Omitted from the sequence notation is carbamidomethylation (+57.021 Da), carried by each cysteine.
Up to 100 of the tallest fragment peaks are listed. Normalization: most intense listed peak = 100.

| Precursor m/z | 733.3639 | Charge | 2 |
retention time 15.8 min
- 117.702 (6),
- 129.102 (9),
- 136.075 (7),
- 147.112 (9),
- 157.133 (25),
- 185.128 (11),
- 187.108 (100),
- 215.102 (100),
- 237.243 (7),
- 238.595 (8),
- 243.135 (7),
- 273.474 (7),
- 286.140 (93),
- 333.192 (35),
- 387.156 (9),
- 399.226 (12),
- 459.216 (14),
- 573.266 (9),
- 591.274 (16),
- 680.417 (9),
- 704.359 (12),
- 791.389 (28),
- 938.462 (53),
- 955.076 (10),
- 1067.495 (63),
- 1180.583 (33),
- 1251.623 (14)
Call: DVAIEFSLEEWK (99%)
PTMs: none
Formula: C68H100N14O22
Calculated monoisotopic mass: 1464.7137 Da
Mass error: -0.3 ppm
Neutral mass: 1464.713 Da
Ions assigned: [(129.10, "y1-H2O"), (147.11, "y1"), (157.13, "int AI-CO"), (185.13, "int AI"), (187.11, "a2"), (215.10, "b2"), (243.14, "int IE"), (286.14, "b3"), (333.19, "y2"), (399.23, "b4"), (573.27, "y4-H2O"), (591.27, "y4"), (704.36, "y5"), (791.39, "y6"), (938.46, "y7"), (1067.50, "y8"), (1180.58, "y9"), (1251.62, "y10")]

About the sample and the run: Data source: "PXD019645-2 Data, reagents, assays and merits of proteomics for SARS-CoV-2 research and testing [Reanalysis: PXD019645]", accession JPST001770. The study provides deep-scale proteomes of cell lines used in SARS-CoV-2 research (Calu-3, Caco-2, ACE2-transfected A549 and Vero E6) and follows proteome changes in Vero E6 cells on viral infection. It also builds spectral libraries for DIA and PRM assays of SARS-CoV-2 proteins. Proteins were cut into peptides with trypsin. Acquisition instrument: Orbitrap Fusion Lumos.